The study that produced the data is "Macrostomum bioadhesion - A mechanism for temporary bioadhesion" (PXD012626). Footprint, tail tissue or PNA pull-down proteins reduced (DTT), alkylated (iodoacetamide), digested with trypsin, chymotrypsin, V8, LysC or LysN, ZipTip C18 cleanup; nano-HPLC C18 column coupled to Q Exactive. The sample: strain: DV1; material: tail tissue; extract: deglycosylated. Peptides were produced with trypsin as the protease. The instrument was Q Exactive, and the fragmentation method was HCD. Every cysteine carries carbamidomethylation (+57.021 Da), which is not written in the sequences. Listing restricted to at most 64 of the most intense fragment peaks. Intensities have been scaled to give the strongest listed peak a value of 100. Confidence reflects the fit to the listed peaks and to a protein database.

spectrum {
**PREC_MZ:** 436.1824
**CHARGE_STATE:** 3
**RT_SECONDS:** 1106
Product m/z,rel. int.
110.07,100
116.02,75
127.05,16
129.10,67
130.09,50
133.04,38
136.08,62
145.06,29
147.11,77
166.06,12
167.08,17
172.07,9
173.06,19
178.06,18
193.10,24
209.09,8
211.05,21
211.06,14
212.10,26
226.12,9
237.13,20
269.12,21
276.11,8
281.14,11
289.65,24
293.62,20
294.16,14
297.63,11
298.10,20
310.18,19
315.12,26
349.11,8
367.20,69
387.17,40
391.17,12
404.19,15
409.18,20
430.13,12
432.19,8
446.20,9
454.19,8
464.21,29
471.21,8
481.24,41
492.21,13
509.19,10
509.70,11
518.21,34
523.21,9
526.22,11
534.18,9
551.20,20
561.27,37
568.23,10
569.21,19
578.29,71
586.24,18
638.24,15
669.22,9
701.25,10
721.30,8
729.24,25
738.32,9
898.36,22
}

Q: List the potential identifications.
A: DGVHCCPNGYK - confident

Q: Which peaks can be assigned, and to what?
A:
- Imm-H, 110.07
- y1-18, 129.10
- y1-17, 130.09
- Imm-C(cam), 133.04
- Imm-Y, 136.08
- a2, 145.06
- y1, 147.11
- internal NG, 172.07
- b2, 173.06
- internal PN, 212.10
- internal VH, 237.13
- internal PNG, 269.12
- b5-18^2, 276.11
- y5-17^2, 281.14
- y5^2, 289.65
- internal GVH, 294.16
- internal HC, 298.10
- y2, 310.18
- y3, 367.20
- b4-18, 391.17
- b4, 409.18
- internal PNGY, 432.19
- internal GVHC, 454.19
- y4-17, 464.21
- y4, 481.24
- y8-17^2, 509.70
- y8^2, 518.21
- b5-18, 551.20
- y5-17, 561.27
- b5, 569.21
- y5, 578.29
- a6, 701.25
- y6-17, 721.30
- b6, 729.24
- y6, 738.32
- y7, 898.36

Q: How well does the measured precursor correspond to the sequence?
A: Theoretical m/z 436.1816; mass error +1.8 ppm.